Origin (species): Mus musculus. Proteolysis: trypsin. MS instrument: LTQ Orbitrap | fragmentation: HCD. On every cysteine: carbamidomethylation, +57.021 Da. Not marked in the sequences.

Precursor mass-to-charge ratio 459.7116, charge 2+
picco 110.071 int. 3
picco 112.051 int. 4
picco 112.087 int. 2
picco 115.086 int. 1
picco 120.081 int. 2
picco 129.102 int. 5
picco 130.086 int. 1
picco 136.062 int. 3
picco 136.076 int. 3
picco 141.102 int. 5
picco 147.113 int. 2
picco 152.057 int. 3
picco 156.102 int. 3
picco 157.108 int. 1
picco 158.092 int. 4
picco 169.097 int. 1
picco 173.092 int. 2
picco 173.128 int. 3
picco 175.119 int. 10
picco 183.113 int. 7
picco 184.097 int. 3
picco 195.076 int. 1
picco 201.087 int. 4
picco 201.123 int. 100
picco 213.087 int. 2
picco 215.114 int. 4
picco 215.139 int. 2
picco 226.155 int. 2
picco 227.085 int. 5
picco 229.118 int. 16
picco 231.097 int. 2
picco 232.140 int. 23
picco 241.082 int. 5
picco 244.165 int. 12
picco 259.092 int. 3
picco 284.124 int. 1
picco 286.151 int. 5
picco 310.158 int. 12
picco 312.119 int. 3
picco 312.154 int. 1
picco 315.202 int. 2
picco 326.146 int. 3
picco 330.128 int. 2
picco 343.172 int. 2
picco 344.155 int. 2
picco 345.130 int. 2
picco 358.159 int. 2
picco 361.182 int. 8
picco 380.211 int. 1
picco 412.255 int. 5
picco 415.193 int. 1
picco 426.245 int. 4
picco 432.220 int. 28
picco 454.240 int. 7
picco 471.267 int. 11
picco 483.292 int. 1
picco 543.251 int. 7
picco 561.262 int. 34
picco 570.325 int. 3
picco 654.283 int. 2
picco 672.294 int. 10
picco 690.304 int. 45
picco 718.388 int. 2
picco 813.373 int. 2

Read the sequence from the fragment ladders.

A precursor at m/z 459.7116 with charge 2+ means a neutral mass of 917.409 Da.

For the y series, read from the C-terminus and start from water plus a proton (19.018):
y1 175.119: +156.101 = R
y2 232.140: +57.021 = G
y3 361.182: +129.042 = E
y4 432.220: +71.038 = A
y5 561.262: +129.042 = E
y6 690.304: +129.042 = E
MH+ exceeds the last y ion by 228.11, corresponding to tentatively D + L/I, or E + V, or M + P, order unknown

From a start of one proton (1.007), the b ions read from the N-terminal end:
b2 229.118: +228.111 = tentatively D + L/I, or E + V, or M + P, order unknown
b3 358.159: +129.041 = E

The steps fix <228.111>EEAEGR, where a mass stands for residues that they leave open.

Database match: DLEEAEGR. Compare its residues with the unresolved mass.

228.111: DL, 228.111 by calculation
Peptide mass: 917.409 Da (calculated).

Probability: 0.99
Peak identities: 112.087 = Imm-R-NH3 | 157.108 = y1-H2O | 158.092 = y1-NH3 | 173.092 = EA-CO internal | 175.119 = y1 | 201.087 = EA internal | 201.123 = a2 | 215.114 = y2-NH3 | 229.118 = b2 | 231.097 = EE-CO internal | 232.140 = y2 | 241.082 = EE-H2O internal | 259.092 = EE internal | 312.119 = EEA-H2O internal | 330.128 = EEA internal | 343.172 = y3-H2O | 344.155 = y3-NH3 | 358.159 = b3 | 361.182 = y3 | 415.193 = y4-NH3 | 432.220 = y4 | 543.251 = y5-H2O | 561.262 = y5 | 672.294 = y6-H2O | 690.304 = y6